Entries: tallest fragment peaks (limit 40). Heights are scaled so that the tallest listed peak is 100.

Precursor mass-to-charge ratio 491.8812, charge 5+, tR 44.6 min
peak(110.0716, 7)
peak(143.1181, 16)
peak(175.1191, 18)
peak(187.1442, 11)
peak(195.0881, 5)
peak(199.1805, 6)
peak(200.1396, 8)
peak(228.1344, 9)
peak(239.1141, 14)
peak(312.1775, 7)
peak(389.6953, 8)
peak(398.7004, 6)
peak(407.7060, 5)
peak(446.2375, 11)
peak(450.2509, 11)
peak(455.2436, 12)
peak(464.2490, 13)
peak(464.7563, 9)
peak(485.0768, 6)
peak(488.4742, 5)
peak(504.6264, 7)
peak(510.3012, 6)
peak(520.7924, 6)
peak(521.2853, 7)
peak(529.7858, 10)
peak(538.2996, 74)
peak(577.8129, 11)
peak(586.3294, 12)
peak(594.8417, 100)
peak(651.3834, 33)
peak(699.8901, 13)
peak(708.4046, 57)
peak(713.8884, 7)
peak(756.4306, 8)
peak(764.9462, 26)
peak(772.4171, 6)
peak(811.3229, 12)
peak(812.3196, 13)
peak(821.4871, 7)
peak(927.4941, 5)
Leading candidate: THKTASSTLLNILFRFGQKHR - 0.99
Mods: none
Calculated monoisotopic mass: 2454.3608 Da
Bond coverage: 10 of 20
Measured neutral mass: 2454.370 Da
Order taken from the database: T1-H2, K3-T8, F14-R15, F16-K19
Matched peaks:
594.8417 → y9++
538.2996 → y8++
708.4046 → y11++
651.3834 → y10++
764.9462 → y12++
175.1191 → y1+
239.1141 → b2+
464.2490 → b9++
699.8901 → y11-NH3++
586.3294 → y9-NH3++
455.2436 → b9-H2O++
450.2509 → b4-H2O+
577.8129 → b11++
529.7858 → y8-NH3++
228.1344 → internal LN
756.4306 → y12-NH3++
200.1396 → internal LN-CO
312.1775 → y2+
521.2853 → b5-H2O+
821.4871 → y13++
110.0716 → imm(H)
772.4171 → y6+
520.7924 → b10++
398.7004 → b8-H2O++
510.3012 → y12+++
407.7060 → b8++
488.4742 → precursor-NH3^5
927.4941 → b9+

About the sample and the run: The sample derives from Homo sapiens. Proteolysis was carried out with trypsin. Fragmentation | HCD.